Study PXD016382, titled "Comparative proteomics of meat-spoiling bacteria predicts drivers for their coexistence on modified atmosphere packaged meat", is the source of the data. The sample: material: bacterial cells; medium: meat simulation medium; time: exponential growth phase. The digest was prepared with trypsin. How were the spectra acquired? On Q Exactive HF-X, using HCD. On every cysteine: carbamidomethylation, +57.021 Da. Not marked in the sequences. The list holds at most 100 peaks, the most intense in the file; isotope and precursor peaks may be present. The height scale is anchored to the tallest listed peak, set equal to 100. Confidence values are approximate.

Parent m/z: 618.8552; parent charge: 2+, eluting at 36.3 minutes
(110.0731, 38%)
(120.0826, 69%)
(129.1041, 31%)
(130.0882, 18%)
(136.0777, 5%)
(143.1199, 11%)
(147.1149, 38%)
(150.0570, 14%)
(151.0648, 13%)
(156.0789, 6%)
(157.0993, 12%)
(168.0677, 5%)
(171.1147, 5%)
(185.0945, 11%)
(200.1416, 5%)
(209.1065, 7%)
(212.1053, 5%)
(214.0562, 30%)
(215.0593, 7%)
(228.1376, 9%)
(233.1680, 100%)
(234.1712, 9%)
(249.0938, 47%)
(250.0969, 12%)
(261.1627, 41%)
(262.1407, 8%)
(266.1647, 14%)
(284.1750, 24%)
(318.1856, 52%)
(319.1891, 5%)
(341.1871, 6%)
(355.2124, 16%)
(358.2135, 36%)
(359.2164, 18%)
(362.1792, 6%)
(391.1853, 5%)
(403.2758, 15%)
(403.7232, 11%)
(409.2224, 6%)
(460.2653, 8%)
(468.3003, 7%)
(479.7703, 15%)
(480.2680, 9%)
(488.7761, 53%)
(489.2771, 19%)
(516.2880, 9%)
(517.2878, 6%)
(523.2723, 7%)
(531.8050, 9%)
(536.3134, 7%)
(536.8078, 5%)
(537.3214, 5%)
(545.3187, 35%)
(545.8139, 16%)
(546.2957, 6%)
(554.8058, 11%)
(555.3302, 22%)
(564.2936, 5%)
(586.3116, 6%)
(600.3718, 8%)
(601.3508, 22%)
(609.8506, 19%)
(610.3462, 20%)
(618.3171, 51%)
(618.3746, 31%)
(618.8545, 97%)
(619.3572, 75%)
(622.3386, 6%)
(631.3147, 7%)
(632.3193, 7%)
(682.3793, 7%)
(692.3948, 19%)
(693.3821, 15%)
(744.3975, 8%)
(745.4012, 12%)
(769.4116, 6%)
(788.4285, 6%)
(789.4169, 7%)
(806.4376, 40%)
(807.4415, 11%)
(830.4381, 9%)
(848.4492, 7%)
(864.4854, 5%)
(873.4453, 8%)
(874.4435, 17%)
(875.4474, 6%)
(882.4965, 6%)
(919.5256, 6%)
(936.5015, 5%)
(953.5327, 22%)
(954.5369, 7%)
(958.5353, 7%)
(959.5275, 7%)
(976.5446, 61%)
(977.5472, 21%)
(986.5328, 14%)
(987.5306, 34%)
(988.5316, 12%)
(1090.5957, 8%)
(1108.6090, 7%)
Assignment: FLGINHSIAHK
Confidence: favoured, 70%
Also possible: FLGINHSLAHK [outside chance, 30%]
Neutral mass: 1235.696 Da
Peak labels, assuming the first: 147.11: y1, 284.18: y2, 355.21: y3, 468.30: y4, 555.33: y5, 692.39: y6, 806.44: y7, 403.72: y7++, 919.53: y8, 460.27: y8++, 976.54: y9, 488.78: y9++, 261.16: b2, 318.19: b3, 545.32: b5, 682.38: b6, 769.41: b7, 882.50: b8, 953.53: b9, 1090.60: b10, 129.10: y1-H2O, 130.09: y1-NH3, 266.16: y2-H2O, 788.43: y7-H2O, 789.42: y7-NH3, 958.54: y9-H2O, 479.77: y9-H2O++, 536.31: y10-H2O++, 536.81: y10-NH3++, 864.49: b8-H2O, 936.50: b9-NH3, 233.17: a2, 609.85: p-H2O++, 610.35: p-NH3++, 618.85: p++, 143.12: internal LG-CO, 171.11: internal LG, 200.14: internal IN-CO, 209.11: internal AH, 228.14: internal IN, 409.22: internal HSIA, 110.07: imm(H), 120.08: imm(F), 234.17: a2 iso1, 319.19: b3 iso1, 480.27: y9-H2O++ iso1, 489.28: y9++ iso1, 619.36: p++ iso1, 807.44: y7 iso1, 954.54: b9 iso1, 977.55: y9 iso1